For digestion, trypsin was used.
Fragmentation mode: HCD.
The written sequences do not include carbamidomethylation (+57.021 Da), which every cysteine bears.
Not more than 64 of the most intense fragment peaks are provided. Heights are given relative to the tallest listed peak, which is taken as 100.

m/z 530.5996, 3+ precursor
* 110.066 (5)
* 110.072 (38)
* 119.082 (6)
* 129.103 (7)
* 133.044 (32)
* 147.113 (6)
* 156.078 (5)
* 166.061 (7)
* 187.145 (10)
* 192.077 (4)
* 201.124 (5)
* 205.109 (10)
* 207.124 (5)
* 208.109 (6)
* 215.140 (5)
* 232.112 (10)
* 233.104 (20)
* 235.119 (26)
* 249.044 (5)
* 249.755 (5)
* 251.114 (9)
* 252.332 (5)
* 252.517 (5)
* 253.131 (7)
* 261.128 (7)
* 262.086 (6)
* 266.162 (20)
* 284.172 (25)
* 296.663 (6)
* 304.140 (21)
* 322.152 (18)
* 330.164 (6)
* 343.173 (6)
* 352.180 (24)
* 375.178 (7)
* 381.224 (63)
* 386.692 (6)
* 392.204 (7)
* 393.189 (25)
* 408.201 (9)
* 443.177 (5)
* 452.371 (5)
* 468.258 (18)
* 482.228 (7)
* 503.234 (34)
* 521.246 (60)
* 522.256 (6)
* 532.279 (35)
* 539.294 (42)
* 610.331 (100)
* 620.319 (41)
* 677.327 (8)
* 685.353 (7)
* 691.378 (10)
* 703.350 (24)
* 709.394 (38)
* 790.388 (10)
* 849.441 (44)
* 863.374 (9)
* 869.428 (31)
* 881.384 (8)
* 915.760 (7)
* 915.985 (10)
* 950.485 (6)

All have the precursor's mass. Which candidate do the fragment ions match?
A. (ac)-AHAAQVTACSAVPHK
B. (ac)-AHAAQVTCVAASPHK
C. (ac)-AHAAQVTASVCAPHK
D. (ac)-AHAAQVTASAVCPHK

Pick B, (ac)-AHAAQVTCVAASPHK.

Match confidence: 0.99
Assigned peaks:
110.072	Imm-H
129.103	y(1)-H2O
133.044	Imm-C(cam)
147.113	y(1)
201.124	int(VT)
207.124	int(PH-CO)
233.104	b(2)-H2O
235.119	int(PH)
251.114	b(2)
261.128	b(5)(2+)
262.086	int(TC)
266.162	y(2)-H2O
284.172	y(2)
296.663	y(6)-H2O(2+)
304.140	b(3)-H2O
322.152	b(3)
352.180	b(7)-H2O(2+)
375.178	b(4)-H2O
381.224	y(3)
393.189	b(4)
408.201	int(HAAQ)
468.258	y(4)
482.228	b(9)-NH3(2+)
503.234	b(5)-H2O
521.246	b(5)
539.294	y(5)
610.331	y(6)
620.319	b(6)
703.350	b(7)-H2O
709.394	y(7)
863.374	b(8)-H2O
869.428	y(8)
881.384	b(8)